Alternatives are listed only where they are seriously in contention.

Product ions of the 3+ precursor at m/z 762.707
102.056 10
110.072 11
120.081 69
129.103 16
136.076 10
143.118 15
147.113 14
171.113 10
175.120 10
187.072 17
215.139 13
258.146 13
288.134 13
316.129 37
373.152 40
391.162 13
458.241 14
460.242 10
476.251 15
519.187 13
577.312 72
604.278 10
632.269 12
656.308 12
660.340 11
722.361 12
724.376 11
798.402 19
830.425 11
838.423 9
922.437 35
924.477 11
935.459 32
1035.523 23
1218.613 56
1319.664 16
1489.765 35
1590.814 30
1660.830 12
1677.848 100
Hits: {"EGFGISTGLM[+57.0215]TTVHSYTATQK": 0.30, "none of these": 0.70}
Fragment annotation:
102.056,a1
110.072,imm. H
120.081,imm. F
129.103,y1-18
136.076,imm. Y
143.118,internal GI-28
147.113,y1
171.113,internal GI
187.072,b2
258.146,y2-17
316.129,b3-18
373.152,b4-18
391.162,b4
798.402,y7
935.459,y8
1218.613,y11-18

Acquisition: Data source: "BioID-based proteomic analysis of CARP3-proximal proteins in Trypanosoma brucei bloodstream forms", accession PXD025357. The sample comes from Trypanosoma brucei. Sample details: material: cells; time: bloodstream form. Cleaved with trypsin. These spectra were measured on Q Exactive. Multiply charged fragments may be listed at their singly charged m/z, since the data were charge-deconvoluted.